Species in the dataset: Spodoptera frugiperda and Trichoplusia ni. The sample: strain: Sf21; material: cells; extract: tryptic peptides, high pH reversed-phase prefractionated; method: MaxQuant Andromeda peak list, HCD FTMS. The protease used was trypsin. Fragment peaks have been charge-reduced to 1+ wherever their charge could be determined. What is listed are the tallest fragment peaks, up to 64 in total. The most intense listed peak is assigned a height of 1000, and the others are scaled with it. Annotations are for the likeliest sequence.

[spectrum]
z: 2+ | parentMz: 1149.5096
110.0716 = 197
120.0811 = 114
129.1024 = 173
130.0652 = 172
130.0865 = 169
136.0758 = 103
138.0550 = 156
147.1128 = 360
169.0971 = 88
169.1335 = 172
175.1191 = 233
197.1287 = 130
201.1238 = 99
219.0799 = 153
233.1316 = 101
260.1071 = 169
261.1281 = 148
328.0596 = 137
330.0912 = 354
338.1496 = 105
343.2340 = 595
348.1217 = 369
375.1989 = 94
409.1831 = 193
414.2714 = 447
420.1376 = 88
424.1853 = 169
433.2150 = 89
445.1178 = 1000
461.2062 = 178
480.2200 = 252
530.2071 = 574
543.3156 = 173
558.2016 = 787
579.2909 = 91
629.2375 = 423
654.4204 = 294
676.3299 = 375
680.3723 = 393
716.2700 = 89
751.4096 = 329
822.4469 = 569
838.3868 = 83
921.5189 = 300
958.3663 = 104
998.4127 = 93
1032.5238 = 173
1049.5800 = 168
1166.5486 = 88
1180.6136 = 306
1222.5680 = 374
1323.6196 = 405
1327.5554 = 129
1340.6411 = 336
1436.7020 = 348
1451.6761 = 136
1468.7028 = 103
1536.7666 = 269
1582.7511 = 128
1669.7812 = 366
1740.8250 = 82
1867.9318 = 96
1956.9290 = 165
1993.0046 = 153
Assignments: 147.1128: y1 +K, 343.2340: y3 +PV, 414.2714: y4 +A, 543.3156: y5 +E, 680.3723: y6 +H, 751.4096: y7 +A, 822.4469: y8 +A, 921.5189: y9 +V, 1049.5800: y10 +Q, 1180.6136: y11 +M, 1340.6411: y12 +C[Carbamidomethyl], 1468.7028: y13 +Q, 1582.7511: y14 +N, 1669.7812: y15 +S, 1740.8250: y16 +A, 330.0912: b2 +C[Pyro-carbamidomethyl]W, 445.1178: b3 +D, 558.2016: b4 +L, 629.2375: b5 +A, 716.2700: b6 +S, 958.3663: b8 +NQ, 129.1024: y1-H2O, 130.0865: y1-NH3, 1323.6196: y12-NH3, 1451.6761: y13-NH3, 530.2071: a4, 169.0971: internal AP, 169.1335: internal PV-CO, 197.1287: internal PV, 260.1071: internal MQ, 409.1831: internal AAHE, 420.1376: internal QC[Carbamidomethyl]M, 110.0716: immonium H
Putative peptide: C[Pyro-carbamidomethyl]WDLASNQC[Carbamidomethyl]MQVAAHEAPVK
Chance of being right: 75%
Other possibilities: none of these [25%]